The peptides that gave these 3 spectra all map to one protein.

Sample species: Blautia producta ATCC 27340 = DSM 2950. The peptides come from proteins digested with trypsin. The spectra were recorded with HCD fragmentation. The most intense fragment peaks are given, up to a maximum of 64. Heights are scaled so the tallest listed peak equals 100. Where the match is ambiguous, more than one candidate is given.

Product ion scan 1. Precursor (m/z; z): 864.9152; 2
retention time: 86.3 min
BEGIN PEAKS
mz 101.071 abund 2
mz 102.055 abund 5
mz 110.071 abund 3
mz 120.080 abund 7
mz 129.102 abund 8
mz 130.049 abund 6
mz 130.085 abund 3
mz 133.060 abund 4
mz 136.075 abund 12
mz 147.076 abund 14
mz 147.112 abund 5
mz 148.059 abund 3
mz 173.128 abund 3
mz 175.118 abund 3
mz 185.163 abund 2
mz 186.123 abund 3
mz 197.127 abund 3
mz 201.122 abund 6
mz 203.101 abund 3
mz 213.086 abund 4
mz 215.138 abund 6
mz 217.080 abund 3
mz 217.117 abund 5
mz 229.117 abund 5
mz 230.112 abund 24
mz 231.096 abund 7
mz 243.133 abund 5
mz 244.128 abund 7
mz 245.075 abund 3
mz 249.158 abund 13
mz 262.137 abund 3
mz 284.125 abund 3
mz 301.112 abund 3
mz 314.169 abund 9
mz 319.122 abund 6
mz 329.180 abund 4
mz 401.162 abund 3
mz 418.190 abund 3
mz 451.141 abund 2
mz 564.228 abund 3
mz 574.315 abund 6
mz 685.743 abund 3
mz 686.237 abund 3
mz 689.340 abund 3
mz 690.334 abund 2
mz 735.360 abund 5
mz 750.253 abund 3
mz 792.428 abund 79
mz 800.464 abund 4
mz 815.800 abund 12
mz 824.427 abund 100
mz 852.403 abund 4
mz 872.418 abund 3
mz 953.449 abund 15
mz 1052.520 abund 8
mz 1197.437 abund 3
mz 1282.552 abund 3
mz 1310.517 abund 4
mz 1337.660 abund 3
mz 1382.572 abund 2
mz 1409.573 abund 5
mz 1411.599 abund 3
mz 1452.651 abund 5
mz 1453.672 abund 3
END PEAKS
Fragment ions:
m/z 147.112: y1
m/z 574.315: y5
m/z 689.340: y6
m/z 852.403: y7
m/z 953.449: y8
m/z 1052.520: y9
m/z 1337.660: y12
m/z 564.228: b5
m/z 129.102: y1-H2O
m/z 130.085: y1-NH3
m/z 418.190: y7-NH3++
m/z 249.158: a2
m/z 101.071: Q immonium
m/z 102.055: E immonium
m/z 136.075: Y immonium
Peptide call: LYDGDLVTYDGQEIK 0.90

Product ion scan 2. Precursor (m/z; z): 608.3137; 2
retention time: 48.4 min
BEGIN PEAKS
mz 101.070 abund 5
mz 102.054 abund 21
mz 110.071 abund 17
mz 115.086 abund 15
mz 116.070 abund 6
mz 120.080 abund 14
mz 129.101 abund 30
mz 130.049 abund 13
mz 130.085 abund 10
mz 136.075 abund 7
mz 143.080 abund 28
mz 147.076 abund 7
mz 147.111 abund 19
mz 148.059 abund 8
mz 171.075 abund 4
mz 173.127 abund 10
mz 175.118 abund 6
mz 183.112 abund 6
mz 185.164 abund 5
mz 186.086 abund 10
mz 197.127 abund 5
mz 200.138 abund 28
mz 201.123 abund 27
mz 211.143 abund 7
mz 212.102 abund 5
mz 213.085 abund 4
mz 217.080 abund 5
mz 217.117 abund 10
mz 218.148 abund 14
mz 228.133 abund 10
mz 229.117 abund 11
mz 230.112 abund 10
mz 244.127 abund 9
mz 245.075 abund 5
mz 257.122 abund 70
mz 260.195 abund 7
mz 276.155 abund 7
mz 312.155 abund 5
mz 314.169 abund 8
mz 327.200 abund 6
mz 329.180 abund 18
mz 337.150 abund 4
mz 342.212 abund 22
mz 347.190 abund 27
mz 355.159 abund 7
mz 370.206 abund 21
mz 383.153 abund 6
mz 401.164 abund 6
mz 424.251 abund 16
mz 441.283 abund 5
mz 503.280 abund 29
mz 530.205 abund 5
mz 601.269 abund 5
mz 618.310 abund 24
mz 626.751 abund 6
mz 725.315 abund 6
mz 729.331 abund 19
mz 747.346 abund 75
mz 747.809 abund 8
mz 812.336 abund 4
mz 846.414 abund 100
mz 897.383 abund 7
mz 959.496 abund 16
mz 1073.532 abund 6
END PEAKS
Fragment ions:
m/z 147.111: y1
m/z 218.148: y2
m/z 347.190: y3
m/z 503.280: y5
m/z 618.310: y6
m/z 747.346: y7
m/z 846.414: y8
m/z 959.496: y9
m/z 1073.532: y10
m/z 143.080: b2
m/z 257.122: b3
m/z 370.206: b4
m/z 129.101: y1-H2O
m/z 130.085: y1-NH3
m/z 200.138: y2-H2O
m/z 201.123: y2-NH3
m/z 329.180: y3-H2O
m/z 729.331: y7-H2O
m/z 115.086: a2
m/z 342.212: a4
m/z 186.086: int(AN)
m/z 217.080: int(ED-CO)
m/z 228.133: int(NL)
m/z 229.117: int(VE)
m/z 245.075: int(ED)
m/z 327.200: int(NLV)
m/z 401.164: int(VEDG)
m/z 102.054: E immonium
Peptide call: AANLVEDGVEAK 0.99

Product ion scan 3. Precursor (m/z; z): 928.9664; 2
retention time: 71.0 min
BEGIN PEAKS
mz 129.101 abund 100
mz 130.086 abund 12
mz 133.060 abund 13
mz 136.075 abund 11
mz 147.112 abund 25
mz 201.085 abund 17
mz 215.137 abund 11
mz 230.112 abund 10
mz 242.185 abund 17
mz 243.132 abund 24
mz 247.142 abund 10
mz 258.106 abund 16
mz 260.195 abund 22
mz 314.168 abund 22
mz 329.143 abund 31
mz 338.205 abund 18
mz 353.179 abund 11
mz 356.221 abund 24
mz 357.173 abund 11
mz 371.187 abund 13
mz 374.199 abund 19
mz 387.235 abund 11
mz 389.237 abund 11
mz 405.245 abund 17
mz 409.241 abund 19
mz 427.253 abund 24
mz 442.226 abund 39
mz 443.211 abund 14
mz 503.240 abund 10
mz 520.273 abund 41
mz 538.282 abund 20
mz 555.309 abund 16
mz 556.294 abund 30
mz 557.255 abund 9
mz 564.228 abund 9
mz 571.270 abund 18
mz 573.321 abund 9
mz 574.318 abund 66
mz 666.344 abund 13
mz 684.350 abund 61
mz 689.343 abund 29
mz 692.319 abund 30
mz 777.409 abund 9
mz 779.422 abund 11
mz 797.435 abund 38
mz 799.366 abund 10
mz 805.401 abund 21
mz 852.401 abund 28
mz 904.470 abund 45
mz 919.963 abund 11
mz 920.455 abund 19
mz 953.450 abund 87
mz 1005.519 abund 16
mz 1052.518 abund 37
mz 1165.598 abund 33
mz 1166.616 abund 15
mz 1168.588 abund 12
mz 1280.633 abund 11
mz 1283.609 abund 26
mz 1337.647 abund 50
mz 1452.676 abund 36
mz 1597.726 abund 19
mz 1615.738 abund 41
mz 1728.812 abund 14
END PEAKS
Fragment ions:
m/z 147.112: y1
m/z 260.195: y2
m/z 389.237: y3
m/z 574.318: y5
m/z 689.343: y6
m/z 852.401: y7
m/z 953.450: y8
m/z 1052.518: y9
m/z 1165.598: y10
m/z 1280.633: y11
m/z 1337.647: y12
m/z 1452.676: y13
m/z 1615.738: y14
m/z 1728.812: y15
m/z 242.185: b2
m/z 405.245: b3
m/z 520.273: b4
m/z 692.319: b6
m/z 805.401: b7
m/z 904.470: b8
m/z 1005.519: b9
m/z 1168.588: b10
m/z 1283.609: b11
m/z 1597.726: b14
m/z 799.366: b14++
m/z 129.101: y1-H2O
m/z 130.086: y1-NH3
m/z 387.235: b3-H2O
m/z 777.409: a7
m/z 919.963: parent-H2O++
m/z 920.455: parent-NH3++
m/z 215.137: int(EI-CO)
m/z 230.112: int(QE-CO)
m/z 243.132: int(EI)
m/z 258.106: int(QE)
m/z 353.179: int(QEI-H2O)
m/z 371.187: int(QEI)
m/z 136.075: Y immonium
Peptide call: KLYDGDLVTYDGQEIK 0.99

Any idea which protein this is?
RNA-binding S4 domain-containing protein (GXM18_14775, A0ABX6JD20).

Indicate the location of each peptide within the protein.
AANLVEDGVEAK (19-30), KLYDGDLVTYDGQEIK (51-66), LYDGDLVTYDGQEIK (52-66).

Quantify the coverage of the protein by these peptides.
Coverage by residue: 28 of 69 (41%).